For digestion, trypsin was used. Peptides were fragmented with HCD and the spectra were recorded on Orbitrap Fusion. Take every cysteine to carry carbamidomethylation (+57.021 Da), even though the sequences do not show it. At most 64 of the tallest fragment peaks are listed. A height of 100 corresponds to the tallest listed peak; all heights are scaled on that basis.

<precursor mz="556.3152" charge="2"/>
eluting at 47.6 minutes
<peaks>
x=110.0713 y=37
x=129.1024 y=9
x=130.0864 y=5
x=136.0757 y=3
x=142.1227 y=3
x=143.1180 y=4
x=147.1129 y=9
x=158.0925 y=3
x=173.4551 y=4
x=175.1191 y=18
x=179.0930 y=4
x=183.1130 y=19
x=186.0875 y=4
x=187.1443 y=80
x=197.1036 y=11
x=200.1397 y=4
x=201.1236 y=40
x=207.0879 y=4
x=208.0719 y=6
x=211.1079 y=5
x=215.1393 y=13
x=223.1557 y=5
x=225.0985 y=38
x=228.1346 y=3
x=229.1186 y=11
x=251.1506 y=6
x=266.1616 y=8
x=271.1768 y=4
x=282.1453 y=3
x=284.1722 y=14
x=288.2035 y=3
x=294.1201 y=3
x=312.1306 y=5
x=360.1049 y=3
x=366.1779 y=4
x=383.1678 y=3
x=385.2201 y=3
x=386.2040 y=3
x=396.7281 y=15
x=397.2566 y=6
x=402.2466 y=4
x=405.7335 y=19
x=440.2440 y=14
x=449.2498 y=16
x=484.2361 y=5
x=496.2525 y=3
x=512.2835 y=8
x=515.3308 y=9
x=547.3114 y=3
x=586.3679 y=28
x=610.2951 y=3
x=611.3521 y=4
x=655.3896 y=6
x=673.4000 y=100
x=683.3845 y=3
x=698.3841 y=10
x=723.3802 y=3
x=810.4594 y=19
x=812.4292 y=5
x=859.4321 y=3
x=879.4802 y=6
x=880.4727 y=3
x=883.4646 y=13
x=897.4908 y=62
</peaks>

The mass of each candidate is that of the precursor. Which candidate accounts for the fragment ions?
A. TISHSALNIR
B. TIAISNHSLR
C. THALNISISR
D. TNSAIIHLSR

A - TISHSALNIR. The counts of b and y ions that match are 11 for A, 5 for B, 1 for C and 1 for D.

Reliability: 0.99
Ions assigned: 110.07 -> imm(H); 158.09 -> y1-NH3; 175.12 -> y1; 183.11 -> internal IS-H2O; 187.14 -> a2; 197.10 -> internal SH-CO; 200.14 -> internal LN-CO; 201.12 -> internal IS; 207.09 -> internal SH-H2O; 215.14 -> b2; 225.10 -> internal SH; 228.13 -> internal LN; 271.18 -> y2-NH3; 288.20 -> y2; 294.12 -> internal SHS-H2O; 312.13 -> internal SHS; 383.17 -> internal SHSA; 385.22 -> y3-NH3; 386.20 -> internal SALN; 396.73 -> y7-H2O++; 402.25 -> y3; 405.73 -> y7++; 440.24 -> y8-H2O++; 449.25 -> y8++; 515.33 -> y4; 547.31 -> precursor-H2O++; 586.37 -> y5; 655.39 -> y6-H2O; 673.40 -> y6; 810.46 -> y7; 879.48 -> y8-H2O; 880.47 -> y8-NH3; 897.49 -> y8